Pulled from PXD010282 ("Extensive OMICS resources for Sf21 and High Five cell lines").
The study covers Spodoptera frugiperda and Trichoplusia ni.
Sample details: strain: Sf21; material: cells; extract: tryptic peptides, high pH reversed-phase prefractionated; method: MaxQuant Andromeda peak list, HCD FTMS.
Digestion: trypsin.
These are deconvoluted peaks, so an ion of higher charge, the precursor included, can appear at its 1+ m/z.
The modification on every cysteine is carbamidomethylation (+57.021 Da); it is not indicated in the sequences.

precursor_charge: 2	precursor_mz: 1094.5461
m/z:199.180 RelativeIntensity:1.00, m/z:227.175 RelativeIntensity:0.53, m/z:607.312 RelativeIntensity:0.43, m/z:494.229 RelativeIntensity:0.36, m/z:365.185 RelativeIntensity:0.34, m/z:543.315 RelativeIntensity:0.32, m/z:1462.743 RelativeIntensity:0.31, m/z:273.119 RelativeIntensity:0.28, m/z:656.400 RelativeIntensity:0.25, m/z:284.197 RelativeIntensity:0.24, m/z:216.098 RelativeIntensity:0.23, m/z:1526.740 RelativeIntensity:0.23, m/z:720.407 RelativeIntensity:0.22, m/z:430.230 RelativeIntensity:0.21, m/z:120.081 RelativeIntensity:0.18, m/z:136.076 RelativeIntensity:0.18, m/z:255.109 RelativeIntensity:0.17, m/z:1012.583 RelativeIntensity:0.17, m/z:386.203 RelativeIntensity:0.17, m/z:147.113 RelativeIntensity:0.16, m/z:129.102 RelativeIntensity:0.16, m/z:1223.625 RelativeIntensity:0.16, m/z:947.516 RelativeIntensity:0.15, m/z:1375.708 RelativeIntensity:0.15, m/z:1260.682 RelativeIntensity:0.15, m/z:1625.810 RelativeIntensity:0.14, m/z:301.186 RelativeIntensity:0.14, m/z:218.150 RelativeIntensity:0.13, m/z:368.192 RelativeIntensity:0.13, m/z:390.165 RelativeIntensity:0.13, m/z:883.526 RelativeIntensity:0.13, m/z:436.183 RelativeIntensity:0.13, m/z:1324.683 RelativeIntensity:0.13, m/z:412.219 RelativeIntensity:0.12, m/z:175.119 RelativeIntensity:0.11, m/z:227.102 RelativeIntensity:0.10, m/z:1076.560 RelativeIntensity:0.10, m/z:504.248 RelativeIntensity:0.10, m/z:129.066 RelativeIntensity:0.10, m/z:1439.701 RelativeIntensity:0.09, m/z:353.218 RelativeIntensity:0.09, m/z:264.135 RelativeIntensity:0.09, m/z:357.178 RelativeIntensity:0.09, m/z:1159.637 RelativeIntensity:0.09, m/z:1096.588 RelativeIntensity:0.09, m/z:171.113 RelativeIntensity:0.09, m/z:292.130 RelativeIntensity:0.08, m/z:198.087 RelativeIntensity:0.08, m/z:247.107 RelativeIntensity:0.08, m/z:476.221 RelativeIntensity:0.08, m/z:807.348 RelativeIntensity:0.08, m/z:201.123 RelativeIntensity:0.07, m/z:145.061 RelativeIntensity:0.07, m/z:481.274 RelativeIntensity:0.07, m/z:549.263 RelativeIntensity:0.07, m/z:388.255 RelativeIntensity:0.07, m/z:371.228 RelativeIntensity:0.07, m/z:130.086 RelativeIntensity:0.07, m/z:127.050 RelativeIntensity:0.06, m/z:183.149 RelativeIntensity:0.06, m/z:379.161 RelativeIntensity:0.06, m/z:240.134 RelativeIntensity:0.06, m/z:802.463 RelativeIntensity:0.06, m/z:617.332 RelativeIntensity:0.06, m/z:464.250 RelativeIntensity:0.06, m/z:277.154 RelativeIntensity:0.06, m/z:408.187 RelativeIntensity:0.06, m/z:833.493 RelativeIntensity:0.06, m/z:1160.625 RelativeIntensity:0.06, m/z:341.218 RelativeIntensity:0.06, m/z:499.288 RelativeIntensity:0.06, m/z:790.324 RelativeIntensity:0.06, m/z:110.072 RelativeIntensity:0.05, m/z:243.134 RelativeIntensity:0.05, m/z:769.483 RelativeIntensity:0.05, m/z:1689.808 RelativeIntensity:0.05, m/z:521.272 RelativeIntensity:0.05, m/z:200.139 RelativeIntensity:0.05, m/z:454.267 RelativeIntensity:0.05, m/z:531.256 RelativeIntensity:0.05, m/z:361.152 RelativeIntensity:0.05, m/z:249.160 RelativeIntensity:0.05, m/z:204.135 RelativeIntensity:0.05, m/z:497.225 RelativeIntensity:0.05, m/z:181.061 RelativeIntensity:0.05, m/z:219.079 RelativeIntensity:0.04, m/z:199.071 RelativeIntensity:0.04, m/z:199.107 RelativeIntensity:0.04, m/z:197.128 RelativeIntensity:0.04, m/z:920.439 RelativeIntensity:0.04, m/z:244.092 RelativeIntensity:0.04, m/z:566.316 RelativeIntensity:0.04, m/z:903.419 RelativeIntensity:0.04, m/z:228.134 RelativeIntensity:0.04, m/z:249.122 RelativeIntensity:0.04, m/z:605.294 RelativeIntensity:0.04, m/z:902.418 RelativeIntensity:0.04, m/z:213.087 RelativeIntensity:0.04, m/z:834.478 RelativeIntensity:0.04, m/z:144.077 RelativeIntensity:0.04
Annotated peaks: 120.081 [Imm-F] | 127.050 [internal-GS-H2O] | 129.102 [y1-H2O] | 130.086 [y1-NH3] | 136.076 [Imm-Y] | 145.061 [internal-GS] | 147.113 [y1] | 171.113 [internal-IG] | 198.087 [internal-SQ-H2O] | 199.180 [a2] | 200.139 [y2-H2O] | 201.123 [y2-NH3] | 216.098 [internal-SQ] | 218.150 [y2] | 219.079 [internal-M[Oxidation]A] | 227.175 [b2] | 228.134 [internal-NL] | 243.134 [internal-LE] | 244.092 [internal-EN] | 249.122 [internal-TF] | 255.109 [internal-GSQ-H2O] | 264.135 [internal-QY-CO] | 273.119 [internal-GSQ] | 284.197 [b3] | 292.130 [internal-QY] | 301.186 [y3-CH4SO] | 341.218 [internal-NLL] | 353.218 [b4-H2O] | 357.178 [internal-ENL] | 361.152 [internal-SQY-H2O] | 365.185 [y3] | 371.228 [b4] | 379.161 [internal-SQY] | 386.203 [internal-IGSQ] | 430.230 [y4-CH4SO] | 436.183 [internal-GSQY] | 476.221 [y4-H2O] | 481.274 [b5-H2O] | 494.229 [y4] | 499.288 [b5] | 504.248 [internal-FENL] | 543.315 [y5-CH4SO] | 607.312 [y5] | 656.400 [y6-CH4SO] | 769.483 [y7-CH4SO] | 883.526 [y8-CH4SO] | 947.516 [y8] | 1076.560 [y9] | 1159.637 [y10-CH4SO] | 1223.625 [y10] | 1260.682 [y11-CH4SO] | 1324.683 [y11] | 1375.708 [y12-CH4SO] | 1439.701 [y12] | 1462.743 [y13-CH4SO] | 1526.740 [y13] | 1625.810 [y14-CH4SO] | 1689.808 [y14]
Peptide: IIGSQYSDTFENLLLEM[Oxidation]AK
Posterior probability: 99%
PTMs: oxidation on M17; Molecular formula: C97H154N22O33S; Monoisotopic mass: 2187.0769 Da; Bond coverage: 15 of 18; Protein match: SFRICE_006854 (LOC118279440, A0A2H1W627); Protein's organism: Spodoptera frugiperda; Order not shown by the fragments: N12-L14